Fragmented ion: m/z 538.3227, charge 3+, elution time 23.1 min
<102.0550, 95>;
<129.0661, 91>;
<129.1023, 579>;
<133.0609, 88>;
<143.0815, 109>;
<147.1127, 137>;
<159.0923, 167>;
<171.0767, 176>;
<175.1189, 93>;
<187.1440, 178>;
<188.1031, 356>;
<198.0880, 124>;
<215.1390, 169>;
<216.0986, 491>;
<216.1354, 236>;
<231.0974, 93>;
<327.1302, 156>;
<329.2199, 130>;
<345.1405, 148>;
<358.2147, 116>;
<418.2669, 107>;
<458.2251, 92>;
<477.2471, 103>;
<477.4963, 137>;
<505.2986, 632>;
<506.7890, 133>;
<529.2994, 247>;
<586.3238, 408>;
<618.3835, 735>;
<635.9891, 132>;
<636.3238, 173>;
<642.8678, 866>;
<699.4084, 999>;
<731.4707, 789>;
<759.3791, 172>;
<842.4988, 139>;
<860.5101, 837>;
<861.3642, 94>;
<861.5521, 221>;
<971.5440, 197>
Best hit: SKILVIEDEAAIRR, 0.90
Calculated monoisotopic mass: 1611.9308 Da
Precursor error: +9.6 ppm
Explained intensity: 27%
Backbone bonds with an ion: 5 of 13
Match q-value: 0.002
From protein: Putative two component, sigma54 specific, transcriptional regulator (Celly_0328, F0RHQ4)
Location: 2-15
Taxon: Cellulophaga lytica
Neutral mass: 1611.946 Da
Annotation: y1 = 175.1189, y6(2+) = 358.2147, y10(2+) = 586.3238, y11(2+) = 642.8678, y12(2+) = 699.4084, b2 = 216.1354, b3 = 329.2199, Imm-E = 102.0550
Probably mixed in: NTELISGTLK/2 at m/z 538.30, with y1 = 147.1127, b2 = 216.0986, b3 = 345.1405, y4 = 418.2669, b4 = 458.2251, y5 = 505.2986, y6 = 618.3835, y7 = 731.4707, y8 = 860.5101

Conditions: Species listed for the study: Cellulophaga lytica and Pseudosulfitobacter pseudonitzschiae. The protein sample was treated with trypsin for digestion. MS2 spectra: HCD, acquired on Orbitrap Exploris 480.